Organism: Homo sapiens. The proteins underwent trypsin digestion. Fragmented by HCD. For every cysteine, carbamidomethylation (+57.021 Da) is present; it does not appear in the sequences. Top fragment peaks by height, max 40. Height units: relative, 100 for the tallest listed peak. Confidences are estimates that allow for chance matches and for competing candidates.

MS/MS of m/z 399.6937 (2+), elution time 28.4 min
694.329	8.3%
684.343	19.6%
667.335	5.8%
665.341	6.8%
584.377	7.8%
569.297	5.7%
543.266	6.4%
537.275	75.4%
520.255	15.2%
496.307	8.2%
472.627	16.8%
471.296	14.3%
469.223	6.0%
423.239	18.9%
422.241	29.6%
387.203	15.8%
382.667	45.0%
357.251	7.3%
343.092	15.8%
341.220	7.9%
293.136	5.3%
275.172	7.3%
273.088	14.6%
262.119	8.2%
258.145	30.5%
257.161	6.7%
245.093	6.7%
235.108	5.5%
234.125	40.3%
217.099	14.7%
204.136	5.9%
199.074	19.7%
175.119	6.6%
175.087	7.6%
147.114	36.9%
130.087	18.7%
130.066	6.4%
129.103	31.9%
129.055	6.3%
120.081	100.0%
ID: NFDFQK [high, 99%]
Mods: none | Chemical formula: C37H51N9O11 | Precursor mass error: +2.6 ppm | Intensity explained: 57% | Backbone bonds with an ion: 5 of 5 | From protein: Glycoprotein endo-alpha-1,2-mannosidase (MANEA, Q5SRI9) | Measured neutral mass: 797.373 Da | Order taken from the database: none
Ions assigned:
694.329	8.3% = unknown
684.343	19.6% = y5
667.335	5.8% = unknown
665.341	6.8% = unknown
584.377	7.8% = unknown
569.297	5.7% = unknown
543.266	6.4% = unknown
537.275	75.4% = y4
520.255	15.2% = unknown
496.307	8.2% = unknown
472.627	16.8% = unknown
471.296	14.3% = unknown
469.223	6.0% = unknown
423.239	18.9% = unknown
422.241	29.6% = y3
387.203	15.8% = unknown
382.667	45.0% = unknown
357.251	7.3% = unknown
343.092	15.8% = unknown
341.220	7.9% = unknown
293.136	5.3% = unknown
275.172	7.3% = y2
273.088	14.6% = unknown
262.119	8.2% = b2
258.145	30.5% = y2-NH3
257.161	6.7% = y2-H2O
245.093	6.7% = b2-NH3
235.108	5.5% = unknown
234.125	40.3% = a2
217.099	14.7% = unknown
204.136	5.9% = unknown
199.074	19.7% = unknown
175.119	6.6% = unknown
175.087	7.6% = unknown
147.114	36.9% = y1
130.087	18.7% = y1-NH3
130.066	6.4% = unknown
129.103	31.9% = y1-H2O
129.055	6.3% = unknown
120.081	100.0% = immonium F